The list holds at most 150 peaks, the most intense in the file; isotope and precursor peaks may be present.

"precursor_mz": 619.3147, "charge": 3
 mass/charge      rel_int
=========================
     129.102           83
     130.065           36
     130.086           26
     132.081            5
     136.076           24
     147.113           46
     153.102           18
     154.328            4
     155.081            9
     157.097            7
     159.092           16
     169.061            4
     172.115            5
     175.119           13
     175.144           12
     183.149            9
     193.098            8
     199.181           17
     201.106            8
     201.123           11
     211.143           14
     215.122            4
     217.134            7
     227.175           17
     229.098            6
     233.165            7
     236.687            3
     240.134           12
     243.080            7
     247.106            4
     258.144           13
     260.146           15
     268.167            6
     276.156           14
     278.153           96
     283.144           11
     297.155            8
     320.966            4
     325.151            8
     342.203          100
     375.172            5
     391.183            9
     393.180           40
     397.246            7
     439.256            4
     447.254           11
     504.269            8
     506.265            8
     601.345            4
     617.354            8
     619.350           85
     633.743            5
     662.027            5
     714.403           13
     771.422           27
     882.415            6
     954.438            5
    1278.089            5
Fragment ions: 147.113 y1 | 276.156 y2 | 391.183 y3 | 504.269 y4 | 617.354 y5 | 714.403 y6 | 771.422 y7 | 157.097 b2 | 130.086 y1-NH3 | 258.144 y2-H2O | 129.102 a2 | 268.167 internal-IGP | 342.203 internal-LID | 439.256 internal-PLID
Leading candidate: VGNGLEEGTDIGPLIDEK
Assignment confidence: 90%
Modified residues: none
Formula: C79H130N20O31
Bond coverage: 8 of 17
Species: Priestia megaterium
Precursor neutral mass: 1854.922 Da

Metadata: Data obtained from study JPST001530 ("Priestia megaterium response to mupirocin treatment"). Sample source (organism): Priestia megaterium NBRC 15308 = ATCC 14581. Recorded for this sample: strain: NBRC 15308 (ATCC 14581). The protease here was trypsin. The spectra were recorded on Q Exactive.